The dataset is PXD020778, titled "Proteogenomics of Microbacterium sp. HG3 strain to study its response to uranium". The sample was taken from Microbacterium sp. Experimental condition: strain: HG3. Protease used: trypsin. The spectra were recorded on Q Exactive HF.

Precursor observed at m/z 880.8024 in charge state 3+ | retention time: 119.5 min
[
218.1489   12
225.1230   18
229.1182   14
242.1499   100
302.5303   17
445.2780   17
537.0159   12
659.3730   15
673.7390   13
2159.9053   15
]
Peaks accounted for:
y2 218.15
b2-NH3 225.12
internal-EV 229.12
b2 242.15
y4 445.28
y6 659.37
Assignment: IQLNDDEVSRLTGQLDAIVDNIAK (prob. 0.60); anything else (prob. 0.40)
Precursor neutral mass: 2639.385 Da